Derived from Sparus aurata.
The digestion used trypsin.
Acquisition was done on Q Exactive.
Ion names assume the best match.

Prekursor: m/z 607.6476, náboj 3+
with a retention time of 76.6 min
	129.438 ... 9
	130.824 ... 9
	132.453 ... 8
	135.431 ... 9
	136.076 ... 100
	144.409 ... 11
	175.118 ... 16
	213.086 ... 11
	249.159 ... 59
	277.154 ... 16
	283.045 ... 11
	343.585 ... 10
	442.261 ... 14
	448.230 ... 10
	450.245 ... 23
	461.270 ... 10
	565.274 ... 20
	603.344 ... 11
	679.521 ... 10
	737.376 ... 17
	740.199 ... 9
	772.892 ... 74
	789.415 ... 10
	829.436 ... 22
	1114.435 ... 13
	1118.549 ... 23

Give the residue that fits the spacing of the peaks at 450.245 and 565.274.
Observed 115.029, residue mass 115.027, matched to aspartate (D).

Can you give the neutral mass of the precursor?
It is 1819.921 Da, since (m/z − 1.00728) × 3 gives that value.

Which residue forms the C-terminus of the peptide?
Residue: arginine (R).

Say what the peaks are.
175.12 = y1+ +R; 450.25 = y3+ +QF; 565.27 = y4+ +D; 1118.55 = y9+; 737.38 = y12++ +AQR; 772.89 = y13++ +A; 829.44 = y14++ +L; 277.15 = b2+ +YL; 249.16 = a2+; 136.08 = imm. Y

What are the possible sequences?
1. YLAAQRPLLDDDQFR, 0.99

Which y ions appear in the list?
y1, y3, y4, y9, y12, y13 and y14.

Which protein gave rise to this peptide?
Carnitine O-palmitoyltransferase 2, mitochondrial (CPT2, A0A671UYL3), residues 74 to 88.

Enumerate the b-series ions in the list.
b2.